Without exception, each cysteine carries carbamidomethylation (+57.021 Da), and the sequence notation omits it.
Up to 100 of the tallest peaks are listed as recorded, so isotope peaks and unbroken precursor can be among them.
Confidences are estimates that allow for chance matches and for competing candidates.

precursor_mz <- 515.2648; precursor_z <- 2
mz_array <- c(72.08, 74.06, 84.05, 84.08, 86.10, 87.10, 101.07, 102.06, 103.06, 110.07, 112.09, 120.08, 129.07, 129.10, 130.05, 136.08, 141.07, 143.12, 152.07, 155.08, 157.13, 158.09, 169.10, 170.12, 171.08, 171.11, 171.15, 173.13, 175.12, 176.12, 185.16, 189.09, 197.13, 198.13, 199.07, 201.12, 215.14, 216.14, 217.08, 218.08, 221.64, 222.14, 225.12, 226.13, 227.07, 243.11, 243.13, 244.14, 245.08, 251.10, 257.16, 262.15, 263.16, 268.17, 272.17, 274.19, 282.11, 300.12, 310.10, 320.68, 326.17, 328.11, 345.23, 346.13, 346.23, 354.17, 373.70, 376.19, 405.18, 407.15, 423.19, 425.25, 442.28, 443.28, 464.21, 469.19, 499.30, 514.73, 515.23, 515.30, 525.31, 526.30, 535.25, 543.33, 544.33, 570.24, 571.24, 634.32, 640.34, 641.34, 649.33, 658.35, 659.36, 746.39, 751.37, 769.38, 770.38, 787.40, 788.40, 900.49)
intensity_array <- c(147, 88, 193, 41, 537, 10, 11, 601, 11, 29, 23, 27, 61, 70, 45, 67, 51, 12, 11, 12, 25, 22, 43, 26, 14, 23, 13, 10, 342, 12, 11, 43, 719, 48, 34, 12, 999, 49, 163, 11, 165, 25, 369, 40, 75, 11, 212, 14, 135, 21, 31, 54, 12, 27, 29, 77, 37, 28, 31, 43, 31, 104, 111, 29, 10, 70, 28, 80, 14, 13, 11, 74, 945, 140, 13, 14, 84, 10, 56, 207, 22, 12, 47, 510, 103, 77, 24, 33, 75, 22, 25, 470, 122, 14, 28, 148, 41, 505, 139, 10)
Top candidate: ELEDTPAVR (firm, 99%)
Monoisotopic mass: 1028.5138 Da
Mass error: +1.2 ppm
Bonds covered: 8 of 8
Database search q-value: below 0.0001
From protein: Large ribosomal subunit protein uL30 (rpmD, A1B045)
Position in protein: 37-45
Taxon: Paracoccus denitrificans
Fragment ions:
m/z 72.08: imm. V
m/z 74.06: imm. T
m/z 84.05: imm. E-H2O
m/z 86.10: imm. L/I
m/z 87.10: imm. L/I 13C
m/z 102.06: a1
m/z 103.06: a1 13C
m/z 112.09: imm. R-NH3
m/z 143.12: int AV-CO
m/z 158.09: y1-NH3
m/z 169.10: int PA
m/z 171.11: int AV
m/z 175.12: y1
m/z 176.12: y1 13C
m/z 189.09: int DT-CO
m/z 199.07: int DT-H2O
m/z 215.14: a2
m/z 216.14: a2 13C
m/z 217.08: int DT
m/z 218.08: int DT 13C
m/z 221.64: y4 2+
m/z 222.14: y4 2+ 13C
m/z 225.12: b2-H2O
m/z 226.13: b2-H2O 13C
m/z 227.07: int ED-H2O
m/z 243.13: b2
m/z 244.14: b2 13C
m/z 245.08: int ED
m/z 257.16: y2-NH3
m/z 263.16: y5-H2O 2+
m/z 268.17: int PAV
m/z 272.17: y5 2+
m/z 274.19: y2
m/z 320.68: y6-H2O 2+
m/z 328.11: int EDT-H2O
m/z 345.23: y3
m/z 346.13: int EDT
m/z 346.23: y3 13C
m/z 354.17: b3-H2O
m/z 425.25: y4-NH3
m/z 442.28: y4
m/z 443.28: y4 13C
m/z 469.19: b4-H2O
m/z 525.31: y5-H2O
m/z 526.30: y5-NH3
m/z 543.33: y5
m/z 544.33: y5 13C
m/z 570.24: b5-H2O
m/z 571.24: b5-H2O 13C
m/z 640.34: y6-H2O
m/z 641.34: y6-H2O 13C
m/z 658.35: y6
m/z 659.36: y6 13C
m/z 769.38: y7-H2O
m/z 770.38: y7-H2O 13C
m/z 787.40: y7
m/z 788.40: y7 13C
m/z 900.49: y8

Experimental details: Sample: Paracoccus denitrificans PD1222. Recorded for this sample: strain: PD1222; material: cells; time: mid-exponential phase; extract: SDS lysate, tryptic peptides (SP3). Protease for the digest: trypsin. The experiment used Q Exactive as its mass spectrometer.